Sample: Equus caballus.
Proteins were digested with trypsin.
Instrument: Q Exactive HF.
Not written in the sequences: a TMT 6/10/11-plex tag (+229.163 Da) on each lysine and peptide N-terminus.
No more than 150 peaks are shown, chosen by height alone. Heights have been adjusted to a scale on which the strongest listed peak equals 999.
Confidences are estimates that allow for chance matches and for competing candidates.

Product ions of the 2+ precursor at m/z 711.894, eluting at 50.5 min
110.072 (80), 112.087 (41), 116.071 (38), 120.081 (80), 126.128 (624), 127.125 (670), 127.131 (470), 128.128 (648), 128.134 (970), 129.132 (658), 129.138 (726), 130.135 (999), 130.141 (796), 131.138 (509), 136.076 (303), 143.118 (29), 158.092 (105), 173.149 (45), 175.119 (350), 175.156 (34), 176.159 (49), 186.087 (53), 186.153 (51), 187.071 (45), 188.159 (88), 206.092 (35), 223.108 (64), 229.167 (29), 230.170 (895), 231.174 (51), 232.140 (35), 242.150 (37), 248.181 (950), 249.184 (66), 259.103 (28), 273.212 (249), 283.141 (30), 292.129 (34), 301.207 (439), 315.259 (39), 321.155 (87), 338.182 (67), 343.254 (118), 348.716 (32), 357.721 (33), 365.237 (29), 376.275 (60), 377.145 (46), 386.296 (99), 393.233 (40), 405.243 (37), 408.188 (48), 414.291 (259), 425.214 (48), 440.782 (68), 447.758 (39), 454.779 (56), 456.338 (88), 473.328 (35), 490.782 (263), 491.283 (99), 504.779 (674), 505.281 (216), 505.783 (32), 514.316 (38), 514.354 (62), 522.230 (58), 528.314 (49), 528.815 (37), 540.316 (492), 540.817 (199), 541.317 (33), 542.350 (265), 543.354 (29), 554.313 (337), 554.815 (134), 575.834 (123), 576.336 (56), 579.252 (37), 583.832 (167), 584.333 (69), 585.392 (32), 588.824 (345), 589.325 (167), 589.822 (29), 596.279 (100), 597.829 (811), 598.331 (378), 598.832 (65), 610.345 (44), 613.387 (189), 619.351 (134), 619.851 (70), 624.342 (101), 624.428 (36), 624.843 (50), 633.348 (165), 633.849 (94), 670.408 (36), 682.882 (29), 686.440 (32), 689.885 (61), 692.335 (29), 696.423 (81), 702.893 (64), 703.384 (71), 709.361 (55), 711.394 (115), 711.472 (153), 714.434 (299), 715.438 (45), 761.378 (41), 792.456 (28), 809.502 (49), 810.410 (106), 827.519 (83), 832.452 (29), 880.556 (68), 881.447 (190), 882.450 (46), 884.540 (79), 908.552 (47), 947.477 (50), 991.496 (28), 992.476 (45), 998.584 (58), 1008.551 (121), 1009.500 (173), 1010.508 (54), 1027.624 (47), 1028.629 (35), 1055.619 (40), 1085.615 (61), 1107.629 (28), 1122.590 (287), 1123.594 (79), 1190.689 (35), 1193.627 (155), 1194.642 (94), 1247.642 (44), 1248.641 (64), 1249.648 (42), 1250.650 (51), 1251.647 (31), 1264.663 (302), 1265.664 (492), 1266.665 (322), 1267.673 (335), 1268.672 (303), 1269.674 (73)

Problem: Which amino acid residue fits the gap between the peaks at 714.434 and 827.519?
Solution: Taking the difference yields 113.085, in agreement with leucine or isoleucine (L/I), residue mass 113.084.

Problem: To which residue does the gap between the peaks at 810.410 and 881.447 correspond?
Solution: Difference 71.037, in line with alanine (A) (residue mass 71.037).

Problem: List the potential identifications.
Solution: ALQATIGNSYR, very strong

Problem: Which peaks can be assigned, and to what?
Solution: 175.12 (y1), 338.18 (y2), 425.21 (y3), 596.28 (y5), 709.36 (y6), 810.41 (y7), 881.45 (y8), 1009.50 (y9), 1122.59 (y10), 301.21 (b1), 414.29 (b2), 542.35 (b3), 613.39 (b4), 714.43 (b5), 827.52 (b6), 884.54 (b7), 998.58 (b8), 1085.62 (b9), 158.09 (y1-NH3), 321.16 (y2-NH3), 408.19 (y3-NH3), 522.23 (y4-NH3), 579.25 (y5-NH3), 692.34 (y6-NH3), 991.50 (y9-H2O), 992.48 (y9-NH3), 696.42 (b5-H2O), 809.50 (b6-H2O), 273.21 (a1), 386.30 (a2), 514.35 (a3), 585.39 (a4), 686.44 (a5), 702.89 (precursor-H2O++), 703.38 (precursor-NH3++), 259.10 (int. GNS), 112.09 (imm R-NH3), 136.08 (imm Y), 230.17 (whole tag), 126.13 (tag reporter), 127.13 (tag reporter), 127.13 (tag reporter), 128.13 (tag reporter), 128.13 (tag reporter), 129.13 (tag reporter), 129.14 (tag reporter), 130.14 (tag reporter), 130.14 (tag reporter), 131.14 (tag reporter), 231.17 (whole tag iso1), 543.35 (b3 iso1), 715.44 (b5 iso1), 882.45 (y8 iso1), 1010.51 (y9 iso1), 1123.59 (y10 iso1)

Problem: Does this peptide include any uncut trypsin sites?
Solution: None.